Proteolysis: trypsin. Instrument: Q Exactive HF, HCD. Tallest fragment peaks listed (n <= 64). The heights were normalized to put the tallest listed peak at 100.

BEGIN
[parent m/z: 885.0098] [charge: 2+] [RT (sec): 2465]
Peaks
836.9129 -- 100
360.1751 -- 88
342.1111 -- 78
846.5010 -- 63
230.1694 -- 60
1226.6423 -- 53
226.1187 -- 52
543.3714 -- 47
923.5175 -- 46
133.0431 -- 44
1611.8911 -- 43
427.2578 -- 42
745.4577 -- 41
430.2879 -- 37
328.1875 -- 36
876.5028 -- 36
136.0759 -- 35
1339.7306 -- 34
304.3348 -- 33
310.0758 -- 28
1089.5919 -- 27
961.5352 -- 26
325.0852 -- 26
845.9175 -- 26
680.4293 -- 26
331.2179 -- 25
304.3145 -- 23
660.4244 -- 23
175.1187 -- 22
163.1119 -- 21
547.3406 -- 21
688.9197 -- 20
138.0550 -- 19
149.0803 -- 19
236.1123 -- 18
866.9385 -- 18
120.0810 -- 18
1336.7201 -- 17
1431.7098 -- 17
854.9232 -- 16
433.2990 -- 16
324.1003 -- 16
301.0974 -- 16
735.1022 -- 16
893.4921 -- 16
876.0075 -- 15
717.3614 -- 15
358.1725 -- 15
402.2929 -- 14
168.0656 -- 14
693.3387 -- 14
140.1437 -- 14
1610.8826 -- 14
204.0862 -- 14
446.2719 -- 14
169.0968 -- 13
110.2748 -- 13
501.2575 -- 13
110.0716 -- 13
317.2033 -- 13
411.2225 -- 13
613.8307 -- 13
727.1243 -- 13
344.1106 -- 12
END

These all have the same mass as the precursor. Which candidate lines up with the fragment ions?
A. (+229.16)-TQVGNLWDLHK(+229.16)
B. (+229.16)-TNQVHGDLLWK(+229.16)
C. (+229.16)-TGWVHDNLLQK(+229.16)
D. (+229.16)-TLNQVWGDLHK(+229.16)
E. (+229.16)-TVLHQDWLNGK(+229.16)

E, (+229.16)-TVLHQDWLNGK(+229.16).

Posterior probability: 0.99
Fragment matches:
110.0716 → immonium H
230.1694 → cleaved tag
331.2179 → b1
402.2929 → a2
430.2879 → b2
433.2990 → y2
543.3714 → b3
547.3406 → y3
613.8307 → y8^2
660.4244 → y4
680.4293 → b4
846.5010 → y5
876.0075 → prec-H2O^2
876.5028 → prec-NH3^2
923.5175 → b6
961.5352 → y6
1089.5919 → y7
1226.6423 → y8
1336.7201 → b9
1339.7306 → y9